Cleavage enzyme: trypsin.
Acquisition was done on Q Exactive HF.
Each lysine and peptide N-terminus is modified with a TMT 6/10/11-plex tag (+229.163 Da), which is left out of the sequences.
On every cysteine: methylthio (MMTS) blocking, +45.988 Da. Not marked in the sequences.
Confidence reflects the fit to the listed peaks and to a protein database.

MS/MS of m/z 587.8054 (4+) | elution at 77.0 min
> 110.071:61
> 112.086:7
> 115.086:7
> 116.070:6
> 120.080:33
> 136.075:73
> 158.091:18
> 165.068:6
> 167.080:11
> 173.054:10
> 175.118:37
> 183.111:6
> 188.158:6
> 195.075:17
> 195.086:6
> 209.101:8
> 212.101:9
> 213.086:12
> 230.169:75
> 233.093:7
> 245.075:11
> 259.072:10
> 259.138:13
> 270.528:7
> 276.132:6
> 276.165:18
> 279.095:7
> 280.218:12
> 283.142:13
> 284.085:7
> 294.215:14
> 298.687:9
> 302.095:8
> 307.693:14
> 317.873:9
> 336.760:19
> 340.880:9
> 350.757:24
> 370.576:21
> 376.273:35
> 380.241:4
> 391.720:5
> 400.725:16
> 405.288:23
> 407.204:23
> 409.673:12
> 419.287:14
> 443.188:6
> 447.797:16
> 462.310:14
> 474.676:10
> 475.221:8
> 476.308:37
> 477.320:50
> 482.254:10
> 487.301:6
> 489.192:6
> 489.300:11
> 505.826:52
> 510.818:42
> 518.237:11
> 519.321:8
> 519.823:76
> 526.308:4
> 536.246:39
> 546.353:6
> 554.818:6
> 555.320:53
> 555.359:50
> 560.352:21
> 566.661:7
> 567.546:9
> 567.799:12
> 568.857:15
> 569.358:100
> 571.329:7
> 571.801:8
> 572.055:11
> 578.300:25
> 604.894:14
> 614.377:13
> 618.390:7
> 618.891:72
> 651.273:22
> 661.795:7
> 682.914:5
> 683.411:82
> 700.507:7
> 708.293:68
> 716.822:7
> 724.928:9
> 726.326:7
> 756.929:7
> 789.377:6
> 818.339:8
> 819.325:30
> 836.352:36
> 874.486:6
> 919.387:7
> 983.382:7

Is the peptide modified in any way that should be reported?
Yes. Reportable: oxidation on M10.

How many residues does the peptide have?
17 amino acid residues.

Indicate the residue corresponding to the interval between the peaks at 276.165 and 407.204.
The gap comes to 131.039. The residue that fits is methionine (M), residue mass 131.040.

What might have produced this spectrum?
KIHGGSVVEM[+15.9949]QGDEMTR
How sure: firm

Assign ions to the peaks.
b7++ (569.358), b9++ (683.411), b6++ (519.823), cleaved tag (230.169), b8++ (618.891), y6 (708.293), imm(H) (110.071), b6-H2O++ (510.818), y4 (536.246), b5++ (476.308), y1 (175.118), y7 (836.352), y7-NH3 (819.325), b2++ (350.757), y3 (407.204), y5 (651.273), b7-H2O++ (560.352), y2 (276.165), y1-NH3 (158.091), b4++ (447.797), b3++ (419.287), b1++ (294.215), y2-NH3 (259.138), y7-H2O++ (409.673), y4-H2O (518.237), internal DE (245.075), precursor-CH4SO++++ isotope (572.055), internal GD (173.054), b5+++ (317.873), internal GDE (302.095), precursor-CH4SO++++ (571.801), internal VVEM[+15.9949] (475.221), y7-H2O (818.339), b10++ (756.929), b2 (700.507), internal GDE-H2O (284.085), y8-CH4SO (919.387), internal MT (233.093), y8 (983.382), imm(R-NH3) (112.086), internal HG (195.086)

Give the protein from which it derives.
Isocitrate dehydrogenase [NADP] cytoplasmic (Idh1, P41562, Rattus norvegicus), residues 4 to 20.

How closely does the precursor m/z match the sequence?
The calculated m/z comes out at 587.8080, for an error of -4.5 ppm.

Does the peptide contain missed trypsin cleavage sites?
1 left uncut: after K1.

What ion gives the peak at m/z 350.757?
m/z 350.757 corresponds to b2++, i.e. the first 2 residues (KI), charge 2+.